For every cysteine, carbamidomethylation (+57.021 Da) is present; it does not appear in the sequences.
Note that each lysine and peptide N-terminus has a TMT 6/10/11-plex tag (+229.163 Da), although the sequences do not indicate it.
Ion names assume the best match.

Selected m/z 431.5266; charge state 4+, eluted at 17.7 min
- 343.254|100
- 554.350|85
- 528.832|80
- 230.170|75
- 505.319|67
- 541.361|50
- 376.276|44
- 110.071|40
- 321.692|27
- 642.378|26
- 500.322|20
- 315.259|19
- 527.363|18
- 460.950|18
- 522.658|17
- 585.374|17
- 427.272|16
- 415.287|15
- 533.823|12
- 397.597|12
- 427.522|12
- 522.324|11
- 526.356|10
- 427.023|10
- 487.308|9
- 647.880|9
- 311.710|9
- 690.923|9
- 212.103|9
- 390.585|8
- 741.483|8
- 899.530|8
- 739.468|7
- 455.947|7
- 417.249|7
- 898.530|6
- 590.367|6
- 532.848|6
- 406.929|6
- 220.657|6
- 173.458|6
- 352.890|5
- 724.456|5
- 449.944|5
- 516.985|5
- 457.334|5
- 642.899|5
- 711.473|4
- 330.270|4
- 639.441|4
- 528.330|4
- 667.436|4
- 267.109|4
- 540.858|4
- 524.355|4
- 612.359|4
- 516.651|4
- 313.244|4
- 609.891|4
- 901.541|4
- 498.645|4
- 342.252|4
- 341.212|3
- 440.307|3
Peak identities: {"376.276": "y1 +K", "505.319": "y2 +E", "642.378": "y3 +H", "321.692": "y3^2", "500.322": "y4^2 +K", "528.832": "y5^2 +G", "352.890": "y5^3", "585.374": "y6^2 +L", "390.585": "y6^3", "690.923": "y8^2 +PN", "460.950": "y8^3", "343.254": "b1 +L", "440.307": "b2 +P", "554.350": "b3 +N", "667.436": "b4 +L", "724.456": "b5 +G", "541.361": "b6^2 +K", "609.891": "b7^2 +H", "406.929": "b7^3", "449.944": "b8^3 +E", "487.308": "y2-H2O", "532.848": "b6-NH3^2", "315.259": "a1", "526.356": "a3", "639.441": "a4", "427.023": "p-H2O^4", "427.272": "p-NH3^4", "212.103": "int PN", "267.109": "int HE", "415.287": "int GK", "739.468": "int PNLGK", "110.071": "H immonium", "230.170": "tag ion", "427.522": "p-NH3^4 13C"}
Proposed sequence: LPNLGKHEK, near certain, 99%
PTMs: only the fixed ones
Theoretical neutral mass: 1722.0761 Da
Explained intensity: 80%
Bonds covered: 8 of 8
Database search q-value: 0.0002
Protein's organism: Homo sapiens

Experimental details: The sample derives from Homo sapiens. Proteins were cut into peptides with trypsin. The fragmentation method was HCD, and the measurements were made on Orbitrap Fusion.